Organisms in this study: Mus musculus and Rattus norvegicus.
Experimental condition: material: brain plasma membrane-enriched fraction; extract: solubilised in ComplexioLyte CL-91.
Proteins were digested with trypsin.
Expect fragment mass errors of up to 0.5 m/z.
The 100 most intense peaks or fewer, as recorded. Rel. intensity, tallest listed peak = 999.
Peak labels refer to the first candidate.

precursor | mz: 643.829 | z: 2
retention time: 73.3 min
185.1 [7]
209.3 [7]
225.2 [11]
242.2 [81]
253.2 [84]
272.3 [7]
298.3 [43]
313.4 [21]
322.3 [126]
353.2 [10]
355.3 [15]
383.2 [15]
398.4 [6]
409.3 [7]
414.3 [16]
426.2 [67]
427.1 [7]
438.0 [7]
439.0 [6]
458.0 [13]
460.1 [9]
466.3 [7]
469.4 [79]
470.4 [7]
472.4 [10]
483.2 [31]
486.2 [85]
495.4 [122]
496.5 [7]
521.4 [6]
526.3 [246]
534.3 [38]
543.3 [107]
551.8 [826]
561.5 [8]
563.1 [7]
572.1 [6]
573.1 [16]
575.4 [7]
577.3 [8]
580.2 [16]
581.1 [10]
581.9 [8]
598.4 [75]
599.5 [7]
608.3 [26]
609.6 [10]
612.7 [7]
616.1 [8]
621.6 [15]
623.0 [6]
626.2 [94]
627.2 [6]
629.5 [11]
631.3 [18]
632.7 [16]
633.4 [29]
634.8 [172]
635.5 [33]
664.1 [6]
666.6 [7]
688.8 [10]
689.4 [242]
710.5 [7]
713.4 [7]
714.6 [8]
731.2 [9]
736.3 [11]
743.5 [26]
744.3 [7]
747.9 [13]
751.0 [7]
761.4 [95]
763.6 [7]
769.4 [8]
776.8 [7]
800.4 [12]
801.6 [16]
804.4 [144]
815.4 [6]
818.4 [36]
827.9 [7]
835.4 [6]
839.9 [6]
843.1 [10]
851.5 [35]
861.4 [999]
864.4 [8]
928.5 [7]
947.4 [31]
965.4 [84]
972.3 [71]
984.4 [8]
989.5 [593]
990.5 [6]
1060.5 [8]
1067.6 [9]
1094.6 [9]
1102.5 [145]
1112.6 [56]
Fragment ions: 322.3 y2 +FR, 469.4 y3 +F, 526.3 y4 +G, 689.4 y5 +Y, 804.4 y6 +D, 861.4 y7 +G, 989.5 y8 +Q, 495.4 y8++, 1102.5 y9 +L, 551.8 y9++, 608.3 y10++ +L, 298.3 b3 +ALL, 426.2 b4 +Q, 483.2 b5 +G, 598.4 b6 +D, 761.4 b7 +Y, 818.4 b8 +G, 965.4 b9 +F, 1112.6 b10 +F, 486.2 y8-H2O++, 743.5 b7-H2O, 947.4 b9-H2O, 634.8 p-H2O++, 427.1 b4 M+1, 470.4 y3 M+1, 599.5 b6 M+1, 990.5 y8 M+1
Peptide matches:
1) ALLQGDYGFFR: high, 99%
Modifications: none
Intensity explained: 79%
Protein's organism: Rattus norvegicus